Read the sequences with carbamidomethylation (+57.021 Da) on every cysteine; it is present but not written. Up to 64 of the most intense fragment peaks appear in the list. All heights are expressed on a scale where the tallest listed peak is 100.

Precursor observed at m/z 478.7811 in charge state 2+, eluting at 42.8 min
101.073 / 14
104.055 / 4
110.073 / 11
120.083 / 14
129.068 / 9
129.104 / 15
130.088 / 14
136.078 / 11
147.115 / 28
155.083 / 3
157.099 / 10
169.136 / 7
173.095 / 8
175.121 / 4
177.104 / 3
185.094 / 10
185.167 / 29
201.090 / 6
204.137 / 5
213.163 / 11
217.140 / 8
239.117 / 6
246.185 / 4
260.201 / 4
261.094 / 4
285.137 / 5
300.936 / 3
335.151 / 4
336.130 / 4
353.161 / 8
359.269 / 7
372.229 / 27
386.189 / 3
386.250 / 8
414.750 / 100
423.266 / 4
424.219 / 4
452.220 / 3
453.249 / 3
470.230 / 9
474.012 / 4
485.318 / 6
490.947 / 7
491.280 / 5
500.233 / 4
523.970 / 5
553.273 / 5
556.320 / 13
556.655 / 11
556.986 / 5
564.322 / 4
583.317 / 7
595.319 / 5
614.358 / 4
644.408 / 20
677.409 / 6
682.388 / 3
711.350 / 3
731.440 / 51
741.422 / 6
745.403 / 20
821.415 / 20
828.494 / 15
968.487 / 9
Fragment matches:
m/z 147.115: y_1 +K
m/z 246.185: y_2 +V
m/z 359.269: y_3 +L
m/z 644.408: y_6 +GLD
m/z 731.440: y_7 +S
m/z 828.494: y_8 +P
m/z 414.750: y_8(2+)
m/z 129.068: b_2 +GA
m/z 129.104: y_1-H2O
m/z 130.088: y_1-NH3
m/z 101.073: a_2
m/z 470.230: internal-PSGLD
m/z 583.317: internal-PSGLDL
Likeliest peptide: GAPSGLDLVK, probability 0.99
PTMs: none
Monoisotopic mass: 955.5338 Da
Error: +14.4 ppm
Intensity explained: 44%
Bond coverage: 6 of 9
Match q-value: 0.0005
Protein match: NADP-dependent oxidoreductase (RAK27_14300, A0AAW9JYY9)
Organism: Carnobacterium maltaromaticum
Residues whose order the peaks leave open: G1-A2, G5-D7
Probably co-isolated: VIMEIPAGK, 2+, precursor 479.28. Ions: y_2 204.137, b_2 213.163, y_4 372.229, y_5 485.318, y_6 614.358, y_7 745.403

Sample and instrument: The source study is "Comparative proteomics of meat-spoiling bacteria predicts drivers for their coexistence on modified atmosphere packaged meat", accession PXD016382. Experimental condition: material: bacterial cells; medium: meat simulation medium; time: exponential growth phase. The sample was digested using trypsin. The instrument in this experiment was Q Exactive HF-X; ions were fragmented by HCD.